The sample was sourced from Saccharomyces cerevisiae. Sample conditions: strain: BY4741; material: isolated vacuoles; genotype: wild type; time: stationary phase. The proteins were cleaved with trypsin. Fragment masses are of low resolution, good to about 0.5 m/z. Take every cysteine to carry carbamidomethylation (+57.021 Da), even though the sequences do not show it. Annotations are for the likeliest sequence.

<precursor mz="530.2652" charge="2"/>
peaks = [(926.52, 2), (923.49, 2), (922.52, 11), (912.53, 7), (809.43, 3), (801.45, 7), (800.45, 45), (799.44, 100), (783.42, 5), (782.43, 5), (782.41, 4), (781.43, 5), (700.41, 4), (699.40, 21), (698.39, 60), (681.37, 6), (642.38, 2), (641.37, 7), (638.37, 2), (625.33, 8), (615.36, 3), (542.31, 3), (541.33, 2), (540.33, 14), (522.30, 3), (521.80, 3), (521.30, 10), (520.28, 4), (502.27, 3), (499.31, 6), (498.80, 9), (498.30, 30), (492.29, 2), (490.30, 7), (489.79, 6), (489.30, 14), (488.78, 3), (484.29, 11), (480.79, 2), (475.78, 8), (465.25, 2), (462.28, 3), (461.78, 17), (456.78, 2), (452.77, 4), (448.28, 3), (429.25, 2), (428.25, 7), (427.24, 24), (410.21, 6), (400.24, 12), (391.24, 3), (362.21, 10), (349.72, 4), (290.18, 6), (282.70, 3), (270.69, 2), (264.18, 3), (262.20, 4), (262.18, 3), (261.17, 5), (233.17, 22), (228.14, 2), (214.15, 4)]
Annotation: {"y(7)": 799.44, "y(6)": 698.39, "y(7) isotope": 800.45, "y(3)": 427.24, "a(2)": 233.17, "y(6) isotope": 699.40, "y(4)": 540.33, "y(7)^2": 400.24, "precursor-H2O^2": 521.30, "b(3)": 362.21, "y(8)": 912.53, "y(3) isotope": 428.25, "y(5)": 641.37, "y(6)-NH3": 681.37, "y(2)": 290.18, "y(3)-NH3": 410.21, "y(7)-H2O": 781.43, "b(2)": 261.17, "b(5)": 520.28, "b(5)-H2O": 502.27, "b(6)-H2O": 615.36, "y(4) isotope": 541.33, "a(5)": 492.29, "y(5) isotope": 642.38}
Sequence: M(+15.99)ITGTIHDR
Confidence: 0.99
Mods: oxidation on M1
Share of listed intensity explained: 64%
Backbone bonds with an ion: 7 of 8
Specificity: one end was not made by the enzyme